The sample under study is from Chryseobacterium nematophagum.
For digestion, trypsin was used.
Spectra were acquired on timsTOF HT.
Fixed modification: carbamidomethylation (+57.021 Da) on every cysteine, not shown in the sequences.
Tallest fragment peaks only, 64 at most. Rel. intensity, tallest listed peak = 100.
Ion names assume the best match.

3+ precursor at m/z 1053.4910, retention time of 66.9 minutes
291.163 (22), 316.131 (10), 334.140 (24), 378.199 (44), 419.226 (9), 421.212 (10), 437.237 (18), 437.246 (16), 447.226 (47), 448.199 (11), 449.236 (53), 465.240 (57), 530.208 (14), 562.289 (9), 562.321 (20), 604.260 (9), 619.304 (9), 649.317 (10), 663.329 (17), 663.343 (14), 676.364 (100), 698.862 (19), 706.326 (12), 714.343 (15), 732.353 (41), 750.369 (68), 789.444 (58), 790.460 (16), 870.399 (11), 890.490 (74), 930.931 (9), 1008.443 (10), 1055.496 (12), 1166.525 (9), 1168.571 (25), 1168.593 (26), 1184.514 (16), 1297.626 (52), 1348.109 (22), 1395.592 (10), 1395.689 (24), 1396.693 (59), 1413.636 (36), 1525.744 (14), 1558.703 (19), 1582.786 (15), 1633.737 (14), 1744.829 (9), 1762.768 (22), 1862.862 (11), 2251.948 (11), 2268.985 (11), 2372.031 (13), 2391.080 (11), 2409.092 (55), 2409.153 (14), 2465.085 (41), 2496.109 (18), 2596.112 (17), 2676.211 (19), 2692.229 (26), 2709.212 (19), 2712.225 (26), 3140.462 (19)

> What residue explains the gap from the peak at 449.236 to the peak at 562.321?
The two peaks differ by 113.085; this matches leucine or isoleucine (L/I), residue mass 113.084.

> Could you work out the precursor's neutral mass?
Taking the proton mass 1.00728 off the m/z and then multiplying by 3 gives 3157.451 Da.

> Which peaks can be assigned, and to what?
[(291.16, "y3"), (334.14, "b3-H2O"), (378.20, "y4"), (437.24, "y9-NH3^2"), (447.23, "b4-H2O"), (449.24, "y5"), (465.24, "b4"), (562.29, "b5"), (562.32, "y6"), (649.32, "y12^2"), (663.33, "b6"), (676.36, "y7"), (698.86, "y13^2"), (732.35, "b7-H2O"), (750.37, "b7"), (789.44, "y8"), (890.49, "y9"), (1168.59, "y11"), (1297.63, "y12"), (1396.69, "y13"), (1413.64, "b13"), (1525.74, "y14"), (1558.70, "b14-H2O"), (1582.79, "y15"), (1633.74, "b15"), (1762.77, "b16"), (2251.95, "b20-NH3"), (2268.99, "b20"), (2391.08, "y22-H2O"), (2409.09, "y22"), (2465.09, "b22-H2O"), (2496.11, "y23"), (2676.21, "y25-H2O"), (2692.23, "b24-H2O")]

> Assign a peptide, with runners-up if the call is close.
YSTLPTSPCGTFTYGQ[Deamidated]VEDYTINIASSGK
Conf.: 0.95